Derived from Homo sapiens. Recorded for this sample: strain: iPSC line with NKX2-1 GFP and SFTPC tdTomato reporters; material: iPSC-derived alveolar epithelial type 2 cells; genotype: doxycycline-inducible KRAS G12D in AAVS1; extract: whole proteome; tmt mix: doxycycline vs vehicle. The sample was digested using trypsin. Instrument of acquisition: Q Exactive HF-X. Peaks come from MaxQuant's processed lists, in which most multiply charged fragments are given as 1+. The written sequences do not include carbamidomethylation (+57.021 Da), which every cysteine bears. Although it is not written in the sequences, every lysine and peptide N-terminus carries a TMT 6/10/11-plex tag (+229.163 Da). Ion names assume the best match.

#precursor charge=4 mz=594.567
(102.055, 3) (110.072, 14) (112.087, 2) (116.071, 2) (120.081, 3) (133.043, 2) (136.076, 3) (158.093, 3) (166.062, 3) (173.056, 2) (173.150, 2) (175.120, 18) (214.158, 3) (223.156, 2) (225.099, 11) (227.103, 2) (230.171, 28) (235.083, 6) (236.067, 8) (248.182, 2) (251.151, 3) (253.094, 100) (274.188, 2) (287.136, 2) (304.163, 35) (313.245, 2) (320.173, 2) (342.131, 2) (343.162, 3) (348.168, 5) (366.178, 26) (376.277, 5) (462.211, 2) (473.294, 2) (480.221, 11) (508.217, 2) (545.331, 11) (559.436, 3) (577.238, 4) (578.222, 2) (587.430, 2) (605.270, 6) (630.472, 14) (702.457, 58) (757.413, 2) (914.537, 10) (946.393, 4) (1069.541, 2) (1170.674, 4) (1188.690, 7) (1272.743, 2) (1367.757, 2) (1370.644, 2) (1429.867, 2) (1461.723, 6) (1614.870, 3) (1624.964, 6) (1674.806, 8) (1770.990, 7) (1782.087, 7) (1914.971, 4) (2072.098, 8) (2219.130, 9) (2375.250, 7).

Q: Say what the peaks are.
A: 175.120 (y1) | 304.163 (y2) | 605.270 (y4) | 946.393 (y7) | 1461.723 (y10) | 587.430 (b1) | 702.457 (b2) | 914.537 (b4) | 1429.867 (b7) | 1770.990 (b10) | 2072.098 (b12) | 158.093 (y1-NH3) | 287.136 (y2-NH3) | 559.436 (a1) | 2375.250 (precursor) | 342.131 (PED internal) | 102.055 (immonium E) | 112.087 (immonium R-NH3) | 230.171 (intact tag)

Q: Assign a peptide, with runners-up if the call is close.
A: KDPDASKPEDWDER
Confidence: 99%
Competing matches: n/a

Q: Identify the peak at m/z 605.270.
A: The peak at m/z 605.270 belongs to y4, i.e. the last 4 residues (WDER), charge 1+.

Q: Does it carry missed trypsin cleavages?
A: 1 missed, following K1.